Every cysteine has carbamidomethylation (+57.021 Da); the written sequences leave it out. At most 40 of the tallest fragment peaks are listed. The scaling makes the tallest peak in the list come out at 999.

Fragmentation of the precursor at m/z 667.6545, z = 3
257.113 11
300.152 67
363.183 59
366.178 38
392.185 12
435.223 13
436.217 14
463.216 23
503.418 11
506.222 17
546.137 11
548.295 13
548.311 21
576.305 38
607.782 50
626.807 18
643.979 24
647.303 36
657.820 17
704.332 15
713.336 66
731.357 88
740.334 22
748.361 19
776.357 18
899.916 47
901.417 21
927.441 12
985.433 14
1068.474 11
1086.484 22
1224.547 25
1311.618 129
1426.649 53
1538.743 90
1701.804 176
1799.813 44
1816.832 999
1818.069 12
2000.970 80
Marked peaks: 300.152 -> b3, 363.183 -> y3, 366.178 -> y7++, 435.223 -> a4, 463.216 -> b4, 506.222 -> internal-DYLN, 576.305 -> b5, 607.782 -> y12++, 626.807 -> b12-H2O++, 643.979 -> y18+++, 647.303 -> y13-H2O++, 704.332 -> y14-H2O++, 713.336 -> y14++, 731.357 -> y7, 899.916 -> y17-H2O++, 901.417 -> y9-H2O, 927.441 -> b18++, 1311.618 -> y13, 1538.743 -> y15, 1701.804 -> y16, 1799.813 -> y17-NH3, 1816.832 -> y17
Best candidate: AIDYLNPHGTSTPVGDSKE
Estimated confidence: almost certain, 99%
Formula: C86H133N23O32
Calculated monoisotopic mass: 1999.9487 Da
Cleavages seen: 10 of 18
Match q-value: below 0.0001
Species: Caulobacter vibrioides
Precursor neutral mass: 1999.942 Da
Order taken from the database: H8-T12, P13-D16, S17-K18

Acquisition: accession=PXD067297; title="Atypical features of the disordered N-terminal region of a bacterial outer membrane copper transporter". Source species: Caulobacter vibrioides NA1000. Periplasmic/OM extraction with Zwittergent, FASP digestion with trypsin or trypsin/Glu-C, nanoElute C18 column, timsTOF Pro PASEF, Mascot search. Sample conditions: strain: NA1000; medium: PYE. Protease used: trypsin. Instrument used: timsTOF Pro.